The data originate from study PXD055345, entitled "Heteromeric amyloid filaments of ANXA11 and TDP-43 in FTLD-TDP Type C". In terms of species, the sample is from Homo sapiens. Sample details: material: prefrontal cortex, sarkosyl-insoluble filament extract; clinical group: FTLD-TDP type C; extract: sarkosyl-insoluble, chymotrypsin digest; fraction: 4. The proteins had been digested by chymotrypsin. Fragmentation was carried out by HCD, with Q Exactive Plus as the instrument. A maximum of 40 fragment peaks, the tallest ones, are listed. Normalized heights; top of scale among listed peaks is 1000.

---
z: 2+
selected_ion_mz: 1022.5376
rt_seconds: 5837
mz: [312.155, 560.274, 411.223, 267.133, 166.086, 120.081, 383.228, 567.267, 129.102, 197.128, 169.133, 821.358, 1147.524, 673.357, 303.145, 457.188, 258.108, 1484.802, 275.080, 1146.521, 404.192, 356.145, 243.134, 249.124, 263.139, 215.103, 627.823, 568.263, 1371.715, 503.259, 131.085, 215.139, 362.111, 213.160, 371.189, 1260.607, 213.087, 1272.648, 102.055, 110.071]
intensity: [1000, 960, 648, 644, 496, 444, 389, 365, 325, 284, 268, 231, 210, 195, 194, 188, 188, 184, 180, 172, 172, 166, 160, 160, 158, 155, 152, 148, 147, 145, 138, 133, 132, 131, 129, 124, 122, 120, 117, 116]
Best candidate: VILAKGAEEMETVIPVDVM [probable, 90%]
Elemental formula: C90H154N20O29S2 | Calculated mass: 2043.0632 Da | Precursor mass error: -1.2 ppm | Intensity explained: 21% | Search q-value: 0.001 | Protein match: Parkinson disease protein 7 (PARK7, Q99497) | Position in protein: 8-26 | Species: Homo sapiens | Neutral mass: 2043.061 Da | Specificity: one end was not made by the enzyme | Residues the ladder does not order: V1-I2, L3-T12, P15-D17, V18-M19
Fragment annotation: 249.12 [y2 +VM]; 560.27 [y5 +PVD]; 673.36 [y6 +I]; 213.16 [b2 +VI]; 1272.65 [b12]; 1371.72 [b13 +V]; 1484.80 [b14 +I]; 627.82 [b12-H2O 2+]; 102.06 [imm(E)]